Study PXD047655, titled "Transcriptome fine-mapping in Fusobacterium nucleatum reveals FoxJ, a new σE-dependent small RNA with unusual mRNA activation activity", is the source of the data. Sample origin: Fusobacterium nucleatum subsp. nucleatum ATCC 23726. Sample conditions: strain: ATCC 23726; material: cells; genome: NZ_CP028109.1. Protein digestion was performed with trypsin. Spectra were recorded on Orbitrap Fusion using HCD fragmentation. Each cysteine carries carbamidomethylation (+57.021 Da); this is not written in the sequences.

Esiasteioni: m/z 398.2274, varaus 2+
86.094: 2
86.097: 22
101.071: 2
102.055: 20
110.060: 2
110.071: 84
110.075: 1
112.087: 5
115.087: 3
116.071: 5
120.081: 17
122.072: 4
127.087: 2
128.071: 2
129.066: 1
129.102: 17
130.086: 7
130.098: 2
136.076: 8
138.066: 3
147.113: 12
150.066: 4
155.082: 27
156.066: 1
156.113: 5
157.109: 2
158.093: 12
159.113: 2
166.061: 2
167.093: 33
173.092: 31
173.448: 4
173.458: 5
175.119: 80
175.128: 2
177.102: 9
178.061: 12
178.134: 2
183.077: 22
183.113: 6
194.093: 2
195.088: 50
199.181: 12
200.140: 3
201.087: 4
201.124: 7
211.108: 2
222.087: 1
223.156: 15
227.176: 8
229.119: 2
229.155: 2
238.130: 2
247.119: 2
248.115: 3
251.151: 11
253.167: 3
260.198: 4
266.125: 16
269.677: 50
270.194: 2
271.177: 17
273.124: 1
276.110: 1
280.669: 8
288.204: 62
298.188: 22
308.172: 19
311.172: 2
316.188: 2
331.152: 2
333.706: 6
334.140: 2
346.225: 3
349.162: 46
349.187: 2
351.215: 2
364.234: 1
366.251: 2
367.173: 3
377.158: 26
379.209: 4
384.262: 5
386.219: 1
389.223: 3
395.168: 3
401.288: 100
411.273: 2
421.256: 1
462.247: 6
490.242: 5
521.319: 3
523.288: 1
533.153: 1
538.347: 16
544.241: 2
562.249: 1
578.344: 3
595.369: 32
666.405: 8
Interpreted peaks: 86.097 (imm. L/I), 101.071 (internal-AG-CO), 102.055 (a1), 110.071 (imm. H), 112.087 (imm. R-NH3), 129.066 (internal-AG), 157.109 (y1-H2O), 158.093 (y1-NH3), 167.093 (internal-GH-CO), 173.092 (a2), 175.119 (y1), 183.077 (b2-H2O), 195.088 (internal-GH), 199.181 (internal-IL-CO), 201.087 (b2), 223.156 (internal-HI-CO), 227.176 (internal-IL), 251.151 (internal-HI), 266.125 (internal-AGH), 269.677 (y4^2), 270.194 (y2-H2O), 271.177 (y2-NH3), 288.204 (y2), 298.188 (y5^2), 308.172 (internal-GHI), 311.172 (b6^2), 333.706 (y6^2), 364.234 (internal-HIL), 367.173 (a4), 377.158 (b4-H2O), 379.209 (internal-AGHI), 384.262 (y3-NH3), 389.223 (parent-H2O^2), 395.168 (b4), 401.288 (y3), 421.256 (internal-GHIL), 490.242 (b5-H2O), 521.319 (y4-NH3), 538.347 (y4), 578.344 (y5-NH3), 595.369 (y5), 666.405 (y6)
Candidate sequences:
- EAGHILR, 99%
Modifications: none | Theoretical neutral mass: 794.4399 Da | Precursor mass error: +0.5 ppm | Matched intensity: 74% | Cleavages seen: 6 of 6 | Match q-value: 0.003 | Protein's organism: Fusobacterium nucleatum | Peptide ends: one end was not made by the enzyme